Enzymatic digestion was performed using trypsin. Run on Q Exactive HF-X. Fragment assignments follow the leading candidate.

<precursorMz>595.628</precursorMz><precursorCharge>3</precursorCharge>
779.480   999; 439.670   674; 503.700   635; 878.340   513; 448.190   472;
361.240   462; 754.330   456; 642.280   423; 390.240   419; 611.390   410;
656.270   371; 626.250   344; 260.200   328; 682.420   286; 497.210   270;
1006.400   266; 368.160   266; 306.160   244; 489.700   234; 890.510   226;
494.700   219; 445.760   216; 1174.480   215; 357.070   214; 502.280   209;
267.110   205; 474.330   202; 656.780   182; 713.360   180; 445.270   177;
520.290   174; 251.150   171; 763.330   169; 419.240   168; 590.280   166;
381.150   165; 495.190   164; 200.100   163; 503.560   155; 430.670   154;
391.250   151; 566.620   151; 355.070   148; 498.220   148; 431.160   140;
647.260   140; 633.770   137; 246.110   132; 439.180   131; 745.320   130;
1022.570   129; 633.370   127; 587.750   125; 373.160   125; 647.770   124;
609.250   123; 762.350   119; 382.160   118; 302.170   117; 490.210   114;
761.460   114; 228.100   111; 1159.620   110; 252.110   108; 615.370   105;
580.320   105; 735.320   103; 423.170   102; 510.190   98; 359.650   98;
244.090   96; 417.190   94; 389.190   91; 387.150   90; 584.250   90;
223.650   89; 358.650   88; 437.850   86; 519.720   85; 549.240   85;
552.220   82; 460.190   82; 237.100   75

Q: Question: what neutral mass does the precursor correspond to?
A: 1783.862 Da [(m/z − 1.00728) × 3].

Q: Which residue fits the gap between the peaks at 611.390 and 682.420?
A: Difference 71.030, in line with alanine (A) (residue mass 71.037).

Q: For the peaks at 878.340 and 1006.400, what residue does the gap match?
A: The gap is 128.060, which matches glutamine (Q), residue mass 128.059.

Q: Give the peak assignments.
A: 260.200 [y2], 361.240 [y3], 474.330 [y4], 611.390 [y5], 682.420 [y6], 779.480 [y7], 390.240 [y7++], 1022.570 [y9], 1159.620 [y10], 580.320 [y10++], 713.360 [y12++], 566.620 [y15+++], 246.110 [b3], 497.210 [b5], 626.250 [b6], 382.160 [b7++], 878.340 [b8], 439.670 [b8++], 1006.400 [b9], 503.700 [b9++], 552.220 [b10++], 1174.480 [b11], 587.750 [b11++], 656.270 [b12++], 763.330 [b14++], 761.460 [y7-H2O], 890.510 [y8-NH3], 445.270 [y8-H2O++], 445.760 [y8-NH3++], 228.100 [b3-H2O], 373.160 [b7-H2O++], 430.670 [b8-H2O++], 431.160 [b8-NH3++], 494.700 [b9-H2O++], 495.190 [b9-NH3++], 647.260 [b12-H2O++], 647.770 [b12-NH3++], 754.330 [b14-H2O++], 251.150 [int HL], 252.110 [int NH], 267.110 [int HE], 381.150 [int NHE], 419.240 [int PAHL], 510.190 [int EHDQ], 520.290 [int PAHLT], 633.370 [int PAHLTL]

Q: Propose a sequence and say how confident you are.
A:
1) SGTNHEHDQPAHLTLK (almost certain, 99%)